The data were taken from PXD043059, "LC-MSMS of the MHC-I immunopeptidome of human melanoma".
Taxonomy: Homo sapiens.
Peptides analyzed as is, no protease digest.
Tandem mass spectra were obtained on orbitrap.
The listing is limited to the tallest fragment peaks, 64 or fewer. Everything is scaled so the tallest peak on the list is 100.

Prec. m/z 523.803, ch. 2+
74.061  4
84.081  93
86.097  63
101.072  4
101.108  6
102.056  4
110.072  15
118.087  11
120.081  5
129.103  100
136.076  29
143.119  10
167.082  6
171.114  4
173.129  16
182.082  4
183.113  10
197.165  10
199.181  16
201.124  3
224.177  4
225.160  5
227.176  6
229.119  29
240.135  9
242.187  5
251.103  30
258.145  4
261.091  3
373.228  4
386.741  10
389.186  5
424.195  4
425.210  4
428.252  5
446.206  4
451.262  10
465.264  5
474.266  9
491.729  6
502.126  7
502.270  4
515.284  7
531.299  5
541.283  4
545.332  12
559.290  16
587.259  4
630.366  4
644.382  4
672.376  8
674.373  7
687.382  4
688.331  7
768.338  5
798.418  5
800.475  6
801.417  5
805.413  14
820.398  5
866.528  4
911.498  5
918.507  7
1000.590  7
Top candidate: KLMEKGIEV (0.99)
Modified residues: none
Chemical formula: C46H83N11O14S
Theoretical neutral mass: 1045.5842 Da
Matched intensity: 43%
Protein: Glutathione S-transferase C-terminal domain-containing protein (GSTCD, Q8NEC7)
Protein positions: 380-388
Precursor neutral mass: 1045.591 Da
Residues the ladder does not order: none
Peak identities: {"y1": 118.087, "y5": 545.332, "y6": 674.373, "y7": 805.413, "y8": 918.507, "b2": 242.187, "b3": 373.228, "b4": 502.270, "b5": 630.366, "b6": 687.382, "b7": 800.475, "b8++": 465.264, "y2-H2O": 229.119, "b2-H2O": 224.177, "b2-NH3": 225.160, "b8-H2O": 911.498, "a1": 101.108, "precursor-NH3++": 515.284, "int MEK": 389.186, "int EKGI": 428.252, "int MEKG": 446.206, "immonium K-NH3": 84.081, "immonium L/I": 86.097, "immonium E": 102.056}